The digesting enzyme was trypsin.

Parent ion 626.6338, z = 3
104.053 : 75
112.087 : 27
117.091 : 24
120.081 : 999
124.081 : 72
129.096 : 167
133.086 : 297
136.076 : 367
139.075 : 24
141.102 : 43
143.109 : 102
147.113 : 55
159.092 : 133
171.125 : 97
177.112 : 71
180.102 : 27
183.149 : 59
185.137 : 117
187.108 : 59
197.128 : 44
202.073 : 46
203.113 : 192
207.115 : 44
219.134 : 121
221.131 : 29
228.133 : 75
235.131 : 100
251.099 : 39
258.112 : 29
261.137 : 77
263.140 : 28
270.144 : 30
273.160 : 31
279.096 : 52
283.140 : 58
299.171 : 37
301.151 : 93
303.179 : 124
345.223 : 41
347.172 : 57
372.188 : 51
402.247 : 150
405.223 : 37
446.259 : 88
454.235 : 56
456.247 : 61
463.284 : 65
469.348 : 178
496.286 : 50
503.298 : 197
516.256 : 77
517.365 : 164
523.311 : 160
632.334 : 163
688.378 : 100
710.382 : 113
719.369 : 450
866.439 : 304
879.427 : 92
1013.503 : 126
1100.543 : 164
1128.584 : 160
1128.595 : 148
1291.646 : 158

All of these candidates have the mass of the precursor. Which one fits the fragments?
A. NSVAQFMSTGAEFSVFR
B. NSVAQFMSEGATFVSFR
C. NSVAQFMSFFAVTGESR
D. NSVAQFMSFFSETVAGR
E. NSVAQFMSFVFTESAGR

Option D: NSVAQFMSFFSETVAGR. Per candidate, the matched b and y ions number 4 for A, 4 for B, 6 for C, 10 for D and 6 for E.

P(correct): 99%
Interpreted peaks: imm M = 104.053; imm R-NH3 = 112.087; imm F = 120.081; internal VAG = 228.133; a3 = 273.160; b3-H2O = 283.140; internal VAQ = 299.171; b3 = 301.151; y3 = 303.179; internal AQF = 347.172; b4 = 372.188; y4 = 402.247; y5 = 503.298; y6 = 632.334; y7 = 719.369; y8 = 866.439; y9 = 1013.503; y10 = 1100.543